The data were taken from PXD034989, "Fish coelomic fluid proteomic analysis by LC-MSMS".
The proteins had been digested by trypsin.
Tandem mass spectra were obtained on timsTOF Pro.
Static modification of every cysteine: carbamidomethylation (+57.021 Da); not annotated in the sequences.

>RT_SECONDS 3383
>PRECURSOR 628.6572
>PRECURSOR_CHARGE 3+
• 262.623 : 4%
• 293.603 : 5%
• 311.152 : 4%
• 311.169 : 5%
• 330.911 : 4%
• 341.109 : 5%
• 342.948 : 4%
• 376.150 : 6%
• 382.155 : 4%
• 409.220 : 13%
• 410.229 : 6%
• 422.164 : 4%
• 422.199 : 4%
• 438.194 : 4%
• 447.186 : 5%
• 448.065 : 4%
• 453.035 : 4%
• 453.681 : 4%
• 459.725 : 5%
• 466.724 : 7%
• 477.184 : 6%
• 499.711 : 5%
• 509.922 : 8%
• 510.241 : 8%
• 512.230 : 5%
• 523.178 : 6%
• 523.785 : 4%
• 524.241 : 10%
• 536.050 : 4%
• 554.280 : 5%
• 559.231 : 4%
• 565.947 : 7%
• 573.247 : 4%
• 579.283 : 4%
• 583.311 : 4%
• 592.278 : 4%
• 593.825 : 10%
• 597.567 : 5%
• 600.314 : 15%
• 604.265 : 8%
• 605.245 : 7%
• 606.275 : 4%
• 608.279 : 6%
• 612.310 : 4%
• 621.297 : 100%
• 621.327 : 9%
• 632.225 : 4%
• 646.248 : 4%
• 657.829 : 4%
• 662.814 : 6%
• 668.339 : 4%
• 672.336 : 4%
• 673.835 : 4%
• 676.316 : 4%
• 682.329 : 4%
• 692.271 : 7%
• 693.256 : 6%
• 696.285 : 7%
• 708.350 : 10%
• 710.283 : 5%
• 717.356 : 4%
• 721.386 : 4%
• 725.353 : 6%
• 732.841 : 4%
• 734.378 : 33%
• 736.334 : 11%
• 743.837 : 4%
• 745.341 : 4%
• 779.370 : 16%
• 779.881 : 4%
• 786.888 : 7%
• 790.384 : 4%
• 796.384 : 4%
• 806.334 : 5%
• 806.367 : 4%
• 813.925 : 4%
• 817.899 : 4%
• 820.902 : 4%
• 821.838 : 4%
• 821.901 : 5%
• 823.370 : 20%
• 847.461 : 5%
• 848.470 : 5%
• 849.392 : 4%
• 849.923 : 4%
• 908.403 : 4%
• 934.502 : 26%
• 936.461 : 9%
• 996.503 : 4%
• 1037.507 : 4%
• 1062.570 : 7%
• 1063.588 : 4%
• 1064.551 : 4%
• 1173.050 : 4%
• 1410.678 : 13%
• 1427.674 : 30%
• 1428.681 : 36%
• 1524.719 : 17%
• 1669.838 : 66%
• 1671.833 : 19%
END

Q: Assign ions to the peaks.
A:
409.220  y3 +YAR
524.241  y4 +D
262.623  y4^2
621.297  y5 +P
311.152  y5^2
734.378  y6 +L
847.461  y7 +L
934.502  y8 +S
1062.570  y9 +Q
600.314  y10^2 +H
657.829  y11^2 +D
1428.681  y12 +N
1669.838  y14 +LQ
1037.507  b9
604.265  y5-NH3
717.356  y6-NH3
1410.678  y12-H2O
466.724  b8-H2O^2
510.241  b9-H2O^2
376.150  internal PDY
447.186  internal PDYA
848.470  y7 13C

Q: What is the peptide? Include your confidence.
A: TLLQNDHQSLLPDYAR 99%

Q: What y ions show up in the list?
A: y3, y4, y5, y6, y7, y8, y9, y10, y11, y12 and y14.

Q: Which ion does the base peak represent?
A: The peak at m/z 621.297 is y5: the last 5 residues (PDYAR), charge 1+.

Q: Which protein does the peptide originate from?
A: Si:ch211-76l23.4 (A0A8K9UQL0, Oncorhynchus mykiss), residues 70 to 85; it is shared, with other genes numbering 4.